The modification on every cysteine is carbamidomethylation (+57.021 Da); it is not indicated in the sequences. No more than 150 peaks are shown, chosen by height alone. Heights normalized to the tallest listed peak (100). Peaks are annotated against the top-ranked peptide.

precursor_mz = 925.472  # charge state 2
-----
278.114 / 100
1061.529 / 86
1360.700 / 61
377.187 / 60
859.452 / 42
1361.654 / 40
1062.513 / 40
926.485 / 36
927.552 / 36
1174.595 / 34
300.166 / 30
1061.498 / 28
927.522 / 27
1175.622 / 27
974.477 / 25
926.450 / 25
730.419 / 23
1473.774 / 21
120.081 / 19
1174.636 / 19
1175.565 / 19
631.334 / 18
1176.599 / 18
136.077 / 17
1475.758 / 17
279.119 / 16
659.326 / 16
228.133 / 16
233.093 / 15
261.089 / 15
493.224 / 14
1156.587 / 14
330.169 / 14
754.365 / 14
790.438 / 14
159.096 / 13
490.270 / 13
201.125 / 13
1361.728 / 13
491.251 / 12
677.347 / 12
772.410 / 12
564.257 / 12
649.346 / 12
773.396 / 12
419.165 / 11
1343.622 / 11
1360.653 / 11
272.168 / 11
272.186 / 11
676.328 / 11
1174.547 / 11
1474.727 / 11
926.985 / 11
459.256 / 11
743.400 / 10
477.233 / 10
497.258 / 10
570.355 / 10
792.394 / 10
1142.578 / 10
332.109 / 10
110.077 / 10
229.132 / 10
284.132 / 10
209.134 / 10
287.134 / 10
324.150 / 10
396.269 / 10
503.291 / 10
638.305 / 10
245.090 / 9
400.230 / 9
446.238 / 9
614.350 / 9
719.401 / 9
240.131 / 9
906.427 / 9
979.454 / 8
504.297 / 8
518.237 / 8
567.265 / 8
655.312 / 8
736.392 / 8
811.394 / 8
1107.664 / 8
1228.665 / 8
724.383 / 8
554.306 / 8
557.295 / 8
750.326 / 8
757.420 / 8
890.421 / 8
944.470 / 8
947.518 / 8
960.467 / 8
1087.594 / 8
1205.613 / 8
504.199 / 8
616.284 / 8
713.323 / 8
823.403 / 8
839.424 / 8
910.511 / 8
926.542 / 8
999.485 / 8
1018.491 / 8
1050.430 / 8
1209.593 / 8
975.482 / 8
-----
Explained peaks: 503.291: y5, 730.419: y7, 859.452: y8, 974.477: y9, 1061.529: y10, 1174.595: y11, 1360.700: y12, 1473.774: y13, 278.114: b2, 377.187: b3, 490.270: b4, 1156.587: y11-H2O, 261.089: b2-NH3, 659.326: b5-NH3, 772.410: b6-NH3, 228.133: internal GLG, 287.134: internal QTG, 332.109: internal SDE, 136.077: Y immonium, 279.119: b2 iso1, 975.482: y9 iso1
Potential peptides:
1) YNVLWISDEVQTGLGR (confident)
Modified residues: none | Molecular formula: C83H128N22O26 | Theoretical neutral mass: 1848.9370 Da | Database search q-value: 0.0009 | Observed mass: 1848.929 Da | Residues the ladder does not order: Y1-N2, V10-Q11, T12-R16

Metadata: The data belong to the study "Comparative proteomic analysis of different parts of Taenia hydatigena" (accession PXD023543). The material is from Taenia hydatigena. The enzyme used for digestion was trypsin. Spectrometer: TripleTOF 5600.